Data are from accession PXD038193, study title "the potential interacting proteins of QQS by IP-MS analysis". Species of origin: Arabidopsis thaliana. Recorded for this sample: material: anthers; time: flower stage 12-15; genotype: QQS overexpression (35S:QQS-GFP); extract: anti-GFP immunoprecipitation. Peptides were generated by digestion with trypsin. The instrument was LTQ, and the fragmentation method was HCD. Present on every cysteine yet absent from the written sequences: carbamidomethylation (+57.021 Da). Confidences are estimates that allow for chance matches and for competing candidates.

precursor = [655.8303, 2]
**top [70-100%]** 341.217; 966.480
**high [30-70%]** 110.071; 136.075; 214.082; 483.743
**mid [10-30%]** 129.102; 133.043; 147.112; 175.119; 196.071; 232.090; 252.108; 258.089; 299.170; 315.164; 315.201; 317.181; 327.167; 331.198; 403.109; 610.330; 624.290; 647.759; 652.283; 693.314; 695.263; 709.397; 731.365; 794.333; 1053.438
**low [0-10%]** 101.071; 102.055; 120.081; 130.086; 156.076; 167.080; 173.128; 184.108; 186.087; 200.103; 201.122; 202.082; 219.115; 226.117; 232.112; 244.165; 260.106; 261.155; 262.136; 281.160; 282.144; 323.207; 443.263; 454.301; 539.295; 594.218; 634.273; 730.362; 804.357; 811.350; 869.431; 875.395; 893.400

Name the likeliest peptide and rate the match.
GSSLPCVASHPAK (99%)

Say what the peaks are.
966.480 y9; 483.743 y9++; 214.082 b3-H2O; 110.071 imm(H); 315.201 y3; 652.283 int PCVASH; 129.102 y1-H2O; 133.043 imm(C(cam)); 232.090 b3; 147.112 y1; 327.167 b4-H2O; 610.330 y6; 709.397 y7; 869.431 y8; 130.086 y1-NH3; 201.122 y2-NH3; 539.295 y5

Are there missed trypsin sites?
It has none.